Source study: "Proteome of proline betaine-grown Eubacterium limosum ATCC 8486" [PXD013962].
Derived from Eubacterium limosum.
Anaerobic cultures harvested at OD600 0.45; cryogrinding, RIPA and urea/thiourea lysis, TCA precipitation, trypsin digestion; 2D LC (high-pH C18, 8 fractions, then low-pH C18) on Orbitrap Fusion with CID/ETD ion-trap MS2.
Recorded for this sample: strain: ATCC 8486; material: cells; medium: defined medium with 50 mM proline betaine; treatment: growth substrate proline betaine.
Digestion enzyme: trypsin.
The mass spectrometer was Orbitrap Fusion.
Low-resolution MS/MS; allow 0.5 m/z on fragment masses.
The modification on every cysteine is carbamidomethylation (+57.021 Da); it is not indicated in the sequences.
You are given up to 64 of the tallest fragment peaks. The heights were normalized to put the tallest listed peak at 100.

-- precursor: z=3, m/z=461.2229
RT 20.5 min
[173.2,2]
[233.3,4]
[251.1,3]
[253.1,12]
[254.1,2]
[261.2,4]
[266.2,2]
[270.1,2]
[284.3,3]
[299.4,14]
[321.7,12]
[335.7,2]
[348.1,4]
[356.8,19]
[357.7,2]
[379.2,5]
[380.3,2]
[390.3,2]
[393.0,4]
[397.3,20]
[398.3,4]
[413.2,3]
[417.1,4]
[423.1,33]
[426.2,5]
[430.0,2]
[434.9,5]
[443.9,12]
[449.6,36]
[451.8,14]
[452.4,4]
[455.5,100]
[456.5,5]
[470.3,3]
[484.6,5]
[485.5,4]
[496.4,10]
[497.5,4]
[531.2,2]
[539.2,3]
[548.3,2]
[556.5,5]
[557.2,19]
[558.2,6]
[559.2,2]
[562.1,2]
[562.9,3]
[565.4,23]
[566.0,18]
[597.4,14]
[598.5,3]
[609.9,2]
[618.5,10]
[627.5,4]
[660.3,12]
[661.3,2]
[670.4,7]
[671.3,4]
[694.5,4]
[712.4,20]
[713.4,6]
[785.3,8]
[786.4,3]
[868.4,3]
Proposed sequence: DHCSGIDTVLHK
Chance of being right: 99%
Mods: only the fixed ones; Chemical formula: C57H92N18O20S; Mass error: +0.9 ppm; Matched intensity: 65%; Observed mass: 1380.647 Da
Annotated peaks:
- b2, 253.1
- y2-H2O, 266.2
- y2, 284.3
- y5^2+, 299.4
- y6^2+, 356.8
- y3-H2O, 379.2
- y3, 397.3
- y3 isotope, 398.3
- y11^3+, 423.1
- b8^2+, 443.9
- parent-H2O^3+, 455.5
- y4, 496.4
- y4 isotope, 497.5
- b5-H2O, 539.2
- b5, 557.2
- b5 isotope, 558.2
- y10^2+, 565.4
- y5, 597.4
- y5 isotope, 598.5
- b11^2+, 618.5
- b6, 670.4
- b6 isotope, 671.3
- y6, 712.4
- y6 isotope, 713.4
- b7, 785.3
- b7 isotope, 786.4
- b8-H2O, 868.4